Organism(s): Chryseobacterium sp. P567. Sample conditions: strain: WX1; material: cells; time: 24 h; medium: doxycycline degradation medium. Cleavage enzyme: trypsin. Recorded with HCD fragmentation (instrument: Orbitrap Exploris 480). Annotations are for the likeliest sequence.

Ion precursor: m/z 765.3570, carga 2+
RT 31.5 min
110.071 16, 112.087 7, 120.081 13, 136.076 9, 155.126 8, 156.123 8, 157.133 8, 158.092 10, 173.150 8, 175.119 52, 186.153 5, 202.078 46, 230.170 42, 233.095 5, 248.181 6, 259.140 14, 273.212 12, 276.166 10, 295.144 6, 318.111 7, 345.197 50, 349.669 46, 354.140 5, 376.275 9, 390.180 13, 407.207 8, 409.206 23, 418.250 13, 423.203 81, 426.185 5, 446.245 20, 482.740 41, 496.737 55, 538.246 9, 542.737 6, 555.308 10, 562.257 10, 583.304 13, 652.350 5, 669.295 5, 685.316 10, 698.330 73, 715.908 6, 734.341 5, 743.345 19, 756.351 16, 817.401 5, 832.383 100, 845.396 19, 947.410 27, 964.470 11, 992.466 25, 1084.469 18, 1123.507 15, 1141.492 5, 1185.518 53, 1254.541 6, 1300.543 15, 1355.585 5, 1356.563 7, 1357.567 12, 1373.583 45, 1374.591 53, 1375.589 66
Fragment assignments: 175.119 is y1 +R, 276.166 is y2 +T, 407.207 is y3 +M, 538.246 is y4 +M, 685.316 is y5 +F, 832.383 is y6 +F, 947.410 is y7 +D, 1084.469 is y8 +H, 542.737 is y8(2+), 1185.518 is y9 +T, 345.197 is b1 +[+229.1629]-D, 446.245 is b2 +T, 583.304 is b3 +H, 698.330 is b4 +D, 845.396 is b5 +F, 423.203 is b5(2+), 992.466 is b6 +F, 496.737 is b6(2+), 1123.507 is b7 +M, 562.257 is b7(2+), 1254.541 is b8 +M, 1355.585 is b9 +T, 158.092 is y1-17, 259.140 is y2-17, 390.180 is y3-17, 669.295 is b9-18(2+), 418.250 is a2, 555.308 is a3, 817.401 is a5, 964.470 is a6, 756.351 is parent-18(2+), 233.095 is int(MT), 295.144 is int(FF), 354.140 is int(THD), 426.185 is int(FFM), 110.071 is immonium H, 112.087 is immonium R-17, 120.081 is immonium F, 230.170 is intact tag
Suggested sequence: [+229.1629]-DTHDFFMMTR - 0.99
Mods: a TMT 6/10/11-plex tag on the N-terminus | Molecular formula: C64[13C]4H101N16[15N]O19S2 | Intensity explained: 64% | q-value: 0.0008 | Measured neutral mass: 1528.699 Da | Order not fixed by the main ion series: none